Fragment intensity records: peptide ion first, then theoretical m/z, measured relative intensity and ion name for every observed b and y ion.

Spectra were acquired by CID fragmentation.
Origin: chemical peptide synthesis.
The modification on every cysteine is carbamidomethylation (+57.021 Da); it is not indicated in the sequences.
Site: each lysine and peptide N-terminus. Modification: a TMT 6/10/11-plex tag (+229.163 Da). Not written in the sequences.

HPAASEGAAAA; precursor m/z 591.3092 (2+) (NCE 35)
367.23 , 3.0 b1;
411.72 , 2.0 b6 2+;
440.23 , 8.0 b7 2+;
475.75 , 42.0 b8 2+;
511.27 , 100.0 b9 2+;
535.32 , 2.0 b3;
546.79 , 80.0 b10 2+;
576.26 , 2.0 y7;
606.36 , 2.0 b4;
693.39 , 2.0 b5;
815.39 , 2.0 y10;
822.43 , 3.0 b6;
950.49 , 3.0 b8

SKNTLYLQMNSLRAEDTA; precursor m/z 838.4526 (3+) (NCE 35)
394.76 , 1.0 b3 2+;
431.72 , 3.0 y8 2+;
445.28 , 8.0 b4 2+;
501.82 , 23.0 b5 2+;
506.21 , 1.0 y5;
583.35 , 21.0 b6 2+;
618.29 , 2.0 y11 2+;
639.89 , 18.0 b7 2+;
662.31 , 6.0 y6;
674.46 , 2.0 b2;
703.92 , 36.0 b8 2+;
756.36 , 6.0 y13 2+;
769.44 , 14.0 b9 2+;
775.39 , 100.0 y7;
788.50 , 41.0 b3;
812.90 , 7.0 y14 2+;
826.47 , 11.0 b10 2+;
862.43 , 5.0 y8;
863.43 , 3.0 y15 2+;
869.98 , 6.0 b11 2+;
889.55 , 2.0 b4;
926.52 , 3.0 b12 2+;
976.47 , 11.0 y9;
1002.63 , 4.0 b5;
1004.57 , 11.0 b13 2+;
1040.09 , 4.0 b14 2+;
1099.08 , 1.0 y17 2+;
1104.61 , 7.0 b15 2+;
1107.51 , 12.0 y10;
1162.13 , 5.0 b16 2+;
1165.70 , 3.0 b6;
1235.57 , 6.0 y11;
1278.78 , 2.0 b7;
1348.65 , 6.0 y12;
1511.72 , 2.0 y13

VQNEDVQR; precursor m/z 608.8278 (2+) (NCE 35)
175.12 , 3.0 y1;
303.18 , 2.0 y2;
329.24 , 11.0 b1;
402.25 , 72.0 y3;
457.30 , 7.0 b2;
517.27 , 12.0 y4;
571.34 , 5.0 b3;
646.32 , 2.0 y5;
700.38 , 14.0 b4;
760.36 , 6.0 y6;
815.41 , 100.0 b5;
888.42 , 10.0 y7;
914.48 , 12.0 b6;
1042.54 , 14.0 b7